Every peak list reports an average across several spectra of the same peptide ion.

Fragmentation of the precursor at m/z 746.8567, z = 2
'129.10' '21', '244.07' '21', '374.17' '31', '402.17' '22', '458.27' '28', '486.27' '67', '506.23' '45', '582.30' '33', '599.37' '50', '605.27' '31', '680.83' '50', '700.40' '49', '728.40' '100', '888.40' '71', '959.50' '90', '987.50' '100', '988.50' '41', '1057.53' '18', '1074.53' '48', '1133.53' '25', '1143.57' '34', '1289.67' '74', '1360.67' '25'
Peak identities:
728.40: b6
987.50: b8
1289.67: b11
888.40: b7
486.27: b4
680.83: b12++
599.37: b5
1074.53: b9
506.23: y5
988.50: b8 iso1
1143.57: b10-H2O
582.30: b5-NH3
605.27: y6
458.27: a4
1133.53: a10
1360.67: b12
402.17: y4-NH3
129.10: a1
1057.53: b9-NH3
Possible peptides:
#1 RVTELEC[Carbamidomethyl]VSSQAN | firm, 99%
Mods: carbamidomethylation on C7
Intensity explained: 82%
Cleavages seen: 8 of 12
Protein: Homer protein homolog 1 (Homer1, Q9Z214)
Position in protein: 240-252
Protein's organism: Rattus norvegicus

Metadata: The biological material was derived from Rattus norvegicus. Which fragmentation method? CID. Low-resolution MS/MS; allow 0.5 m/z on fragment masses.